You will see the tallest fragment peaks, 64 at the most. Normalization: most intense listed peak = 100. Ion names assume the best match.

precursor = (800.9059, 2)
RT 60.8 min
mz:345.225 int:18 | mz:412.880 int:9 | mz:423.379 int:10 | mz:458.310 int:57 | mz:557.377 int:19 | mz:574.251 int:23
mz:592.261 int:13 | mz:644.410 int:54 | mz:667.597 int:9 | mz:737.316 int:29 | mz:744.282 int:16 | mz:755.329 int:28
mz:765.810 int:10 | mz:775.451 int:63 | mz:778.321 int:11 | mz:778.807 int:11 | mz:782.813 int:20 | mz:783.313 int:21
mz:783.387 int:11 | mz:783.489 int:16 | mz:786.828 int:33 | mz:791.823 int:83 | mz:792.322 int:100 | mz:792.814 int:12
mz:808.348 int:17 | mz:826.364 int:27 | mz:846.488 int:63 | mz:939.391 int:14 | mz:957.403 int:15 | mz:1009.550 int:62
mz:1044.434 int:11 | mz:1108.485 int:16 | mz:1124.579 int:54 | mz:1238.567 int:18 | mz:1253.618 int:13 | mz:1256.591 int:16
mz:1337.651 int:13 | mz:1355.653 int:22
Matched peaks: y3 (345.225), y4 (458.310), y5 (557.377), y6 (644.410), y7 (775.451), y8 (846.488), y9 (1009.550), y10 (1124.579), b5 (592.261), b6 (755.329), b7 (826.364), b8 (957.403), b9 (1044.434), b11 (1256.591), b12 (1355.653), b5-H2O (574.251), b6-H2O (737.316), b7-H2O (808.348), b8-H2O (939.391), b12-H2O (1337.651)
What it could be: {"ESFLDYAMSVIVAR": "99%"}
PTMs: none | Molecular formula: C72H113N17O22S | Theoretical neutral mass: 1599.7967 Da | Error: +0.4 ppm | Explained intensity: 60% | Bond coverage: 9 of 13 | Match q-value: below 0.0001 | Observed mass: 1599.797 Da | Order not fixed by the main ion series: E1-L4, A13-R14

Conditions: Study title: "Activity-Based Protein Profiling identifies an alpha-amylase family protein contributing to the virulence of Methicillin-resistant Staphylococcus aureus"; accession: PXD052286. The material is from Staphylococcus aureus. Sample details: strain: USA300 JE2; material: cells; medium: tryptic soy agar with 100 mM MgCl2; time: 24 h growth; extract: streptavidin enrichment of probe-labelled proteins. Protease for the digest: trypsin. MS/MS on LTQ Orbitrap, fragmentation by CID.